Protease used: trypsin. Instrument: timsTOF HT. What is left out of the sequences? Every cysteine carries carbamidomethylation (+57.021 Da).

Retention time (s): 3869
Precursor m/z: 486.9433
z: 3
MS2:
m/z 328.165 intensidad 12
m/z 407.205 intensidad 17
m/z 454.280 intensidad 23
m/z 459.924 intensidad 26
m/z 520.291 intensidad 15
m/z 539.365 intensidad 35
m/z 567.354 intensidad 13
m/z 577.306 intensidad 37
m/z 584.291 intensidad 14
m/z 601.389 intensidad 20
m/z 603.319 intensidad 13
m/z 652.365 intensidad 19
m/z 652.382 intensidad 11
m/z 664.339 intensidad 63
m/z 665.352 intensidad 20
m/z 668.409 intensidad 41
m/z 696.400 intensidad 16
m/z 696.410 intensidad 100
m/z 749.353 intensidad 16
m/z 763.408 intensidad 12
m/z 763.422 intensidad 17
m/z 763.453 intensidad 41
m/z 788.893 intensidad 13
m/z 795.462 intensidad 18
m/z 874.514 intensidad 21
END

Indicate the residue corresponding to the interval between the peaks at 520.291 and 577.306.
A residue mass of 57.021, that of glycine (G), matches the observed gap of 57.015.

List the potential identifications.
1. SRPILEVSGLTMR	0.99

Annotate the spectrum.
664.339: y(6) | 668.409: a(6) | 577.306: y(5) | 539.365: a(5) | 454.280: b(4) | 795.462: b(7) | 407.205: y(3) | 696.400: b(6) | 520.291: y(4) | 567.354: b(5) | 763.408: y(7)

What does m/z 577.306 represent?
The peak at m/z 577.306 is y(5): the last 5 residues (GLTMR), charge 1+.